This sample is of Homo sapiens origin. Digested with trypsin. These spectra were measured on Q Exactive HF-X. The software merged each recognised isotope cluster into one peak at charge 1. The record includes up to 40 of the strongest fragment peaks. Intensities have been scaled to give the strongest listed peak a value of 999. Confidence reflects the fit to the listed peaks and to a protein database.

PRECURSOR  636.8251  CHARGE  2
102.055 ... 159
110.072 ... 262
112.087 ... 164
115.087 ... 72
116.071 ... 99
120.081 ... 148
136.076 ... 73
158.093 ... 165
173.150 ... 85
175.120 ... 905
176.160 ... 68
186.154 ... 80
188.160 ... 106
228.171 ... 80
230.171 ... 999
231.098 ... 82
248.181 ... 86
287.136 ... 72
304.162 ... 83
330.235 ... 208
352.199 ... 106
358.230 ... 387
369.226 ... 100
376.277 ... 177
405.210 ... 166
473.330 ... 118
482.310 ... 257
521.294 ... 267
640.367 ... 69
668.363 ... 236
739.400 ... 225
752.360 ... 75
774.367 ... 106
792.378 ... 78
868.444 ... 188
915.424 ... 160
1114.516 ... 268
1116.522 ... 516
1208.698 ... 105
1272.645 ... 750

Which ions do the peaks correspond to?
y1 175.120
y2 304.162
y3 405.210
y6 752.360
y7 915.424
b1 358.230
b2 521.294
b3 668.363
b4 739.400
b5 868.444
y1-NH3 158.093
y2-NH3 287.136
a1 330.235
a3 640.367
parent 1272.645
int(ET) 231.098
immonium E 102.055
immonium R-NH3 112.087
immonium F 120.081
immonium Y 136.076
cleaved tag 230.171

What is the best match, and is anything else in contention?
[+229.1629]-QYFAETER - secure

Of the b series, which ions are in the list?
b1, b2, b3, b4 and b5.